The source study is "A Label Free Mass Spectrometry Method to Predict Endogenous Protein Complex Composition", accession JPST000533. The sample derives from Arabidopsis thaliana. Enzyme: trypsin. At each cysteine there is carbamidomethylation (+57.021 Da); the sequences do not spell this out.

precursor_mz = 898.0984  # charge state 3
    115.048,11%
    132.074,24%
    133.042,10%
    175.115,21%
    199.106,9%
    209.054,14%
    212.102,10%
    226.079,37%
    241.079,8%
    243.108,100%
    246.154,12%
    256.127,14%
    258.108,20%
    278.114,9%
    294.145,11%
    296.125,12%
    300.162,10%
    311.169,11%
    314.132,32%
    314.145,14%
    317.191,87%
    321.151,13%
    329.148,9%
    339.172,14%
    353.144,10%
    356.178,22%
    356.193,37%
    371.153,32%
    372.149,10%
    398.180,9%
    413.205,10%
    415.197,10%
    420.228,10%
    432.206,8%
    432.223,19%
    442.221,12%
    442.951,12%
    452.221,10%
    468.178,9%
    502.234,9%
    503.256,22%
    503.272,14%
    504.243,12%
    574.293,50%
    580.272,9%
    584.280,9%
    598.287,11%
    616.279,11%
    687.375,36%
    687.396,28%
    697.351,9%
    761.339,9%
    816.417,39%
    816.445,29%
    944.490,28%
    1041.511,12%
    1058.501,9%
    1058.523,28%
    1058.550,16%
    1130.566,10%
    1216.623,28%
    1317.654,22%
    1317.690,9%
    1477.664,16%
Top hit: NQIYGGLGPTDVCTSANQELAADAAR
Match probability: 0.99
Mods: only the fixed ones | Chemical formula: C111H178N34O42S | Error: +6.5 ppm | Bonds covered: 13 of 25 | Neutral mass: 2691.273 Da
Annotation: internal GG = 115.048, immonium C(cam) = 133.042, internal PT = 199.106, b2-NH3 = 226.079, b2 = 243.108, y2 = 246.154, internal GPT = 256.127, internal QE = 258.108, internal YGG = 278.114, internal PTD-H2O = 296.125, y3-NH3 = 300.162, internal PTD = 314.132, internal ANQ = 314.145, y3 = 317.191, b3-NH3 = 339.172, b3 = 356.193, internal GPTD = 371.153, internal NQE = 372.149, internal PTDV = 413.205, y4-NH3 = 415.197, y4 = 432.223, b4-NH3 = 502.234, y5 = 503.256, y6 = 574.293, b6-NH3 = 616.279, y7 = 687.375, y8 = 816.417, y9 = 944.490, y10-NH3 = 1041.511, y10 = 1058.523, y13 = 1317.654, y14 = 1477.664